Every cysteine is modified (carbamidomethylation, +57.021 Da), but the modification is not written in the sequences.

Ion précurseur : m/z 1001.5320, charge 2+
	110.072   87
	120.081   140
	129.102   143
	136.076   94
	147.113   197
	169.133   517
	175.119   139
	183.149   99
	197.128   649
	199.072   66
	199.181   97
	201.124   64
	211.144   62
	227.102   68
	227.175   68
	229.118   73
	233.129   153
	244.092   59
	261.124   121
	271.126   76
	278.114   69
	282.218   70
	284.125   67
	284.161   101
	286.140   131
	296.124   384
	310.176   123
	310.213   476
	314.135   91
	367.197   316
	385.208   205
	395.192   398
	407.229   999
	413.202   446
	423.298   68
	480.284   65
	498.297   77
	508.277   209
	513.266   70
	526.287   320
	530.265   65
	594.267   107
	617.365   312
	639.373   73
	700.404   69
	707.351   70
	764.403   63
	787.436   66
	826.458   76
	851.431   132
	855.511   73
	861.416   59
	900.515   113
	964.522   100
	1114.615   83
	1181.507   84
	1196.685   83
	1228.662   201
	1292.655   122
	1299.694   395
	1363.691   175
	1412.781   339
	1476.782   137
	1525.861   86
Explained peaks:
- y1-H2O, 129.102
- immonium Y, 136.076
- y1, 147.113
- int(PV-CO), 169.133
- int(PI-CO), 183.149
- int(PV), 197.128
- b2-H2O, 199.072
- int(II-CO), 199.181
- int(LS), 201.124
- int(PI), 211.144
- int(II), 227.175
- int(PY-CO), 233.129
- int(PY), 261.124
- int(SPV), 284.161
- a3, 286.140
- b3-H2O, 296.124
- y2, 310.176
- int(PVI), 310.213
- b3, 314.135
- a4, 385.208
- b4-H2O, 395.192
- y3, 407.229
- b4, 413.202
- int(PVII), 423.298
- b5-H2O, 508.277
- b5, 526.287
- y5, 617.365
- b6, 639.373
- y6-CH4SO, 700.404
- y6, 764.403
- y7-CH4SO, 787.436
- y7, 851.431
- y8-CH4SO, 900.515
- y8, 964.522
- y10-CH4SO, 1114.615
- y11-CH4SO, 1228.662
- y11, 1292.655
- y12-CH4SO, 1299.694
- y12, 1363.691
- y13-CH4SO, 1412.781
- y13, 1476.782
- y14-CH4SO, 1525.861
Sequences that fit:
#1 ESPVIIANDVLSM(ox)PIPYK, firm
Monoisotopic mass: 2001.0493 Da; Precursor mass error: +0.1 ppm; Intensity explained: 81%; Taxon: Spodoptera frugiperda; Neutral mass: 2001.049 Da; Residues the ladder does not order: E1-P3, N8-V10, P14-I15

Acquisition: Species listed for the study: Spodoptera frugiperda and Trichoplusia ni. Recorded for this sample: strain: Sf21; material: cells; extract: tryptic peptides, high pH reversed-phase prefractionated; method: MaxQuant Andromeda peak list, HCD FTMS. Proteolysis was carried out with trypsin. These are deconvoluted peaks, so an ion of higher charge, the precursor included, can appear at its 1+ m/z.